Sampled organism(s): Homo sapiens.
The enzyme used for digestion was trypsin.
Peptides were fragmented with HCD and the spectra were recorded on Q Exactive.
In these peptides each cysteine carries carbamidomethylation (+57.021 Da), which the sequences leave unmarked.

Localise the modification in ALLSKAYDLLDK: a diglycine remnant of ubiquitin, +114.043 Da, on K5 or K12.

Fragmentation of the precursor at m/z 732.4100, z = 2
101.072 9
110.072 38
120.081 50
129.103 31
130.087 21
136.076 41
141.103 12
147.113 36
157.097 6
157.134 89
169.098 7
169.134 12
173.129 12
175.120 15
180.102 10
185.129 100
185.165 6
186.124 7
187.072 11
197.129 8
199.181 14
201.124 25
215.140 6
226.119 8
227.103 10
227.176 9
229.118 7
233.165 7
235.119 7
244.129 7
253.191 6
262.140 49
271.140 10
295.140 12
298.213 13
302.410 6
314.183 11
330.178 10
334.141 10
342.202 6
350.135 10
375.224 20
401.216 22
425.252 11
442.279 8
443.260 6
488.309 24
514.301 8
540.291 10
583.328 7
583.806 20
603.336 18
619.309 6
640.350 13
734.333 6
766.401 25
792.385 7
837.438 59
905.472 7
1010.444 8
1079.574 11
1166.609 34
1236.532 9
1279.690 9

y1 at 147.113, y2 at 262.140 and y7 at 837.438 can be matched with the modification on K5, but not with it on K12. The modification resides on K5; written in full, ALLSK[GG]AYDLLDK.

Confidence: 99%
Fragment annotation:
129.103,y1-H2O
130.087,y1-NH3
136.076,imm(Y)
147.113,y1
157.134,a2
173.129,int(LS-CO)
185.129,b2
199.181,int(LL-CO)
201.124,int(LS)
227.176,int(LL)
229.118,int(DL)
244.129,y2-H2O
262.140,y2
298.213,b3
314.183,int(K[GG]A)
330.178,int(SK[GG])
342.202,int(DLL)
350.135,int(AYD)
375.224,y3
401.216,int(SK[GG]A)
425.252,int(LSK[GG]-H2O)
443.260,int(LSK[GG])
488.309,y4
514.301,int(LSK[GG]A)
540.291,y8++
583.806,y9++
603.336,y5
640.350,y10++
766.401,y6
837.438,y7
1079.574,y8
1166.609,y9
1279.690,y10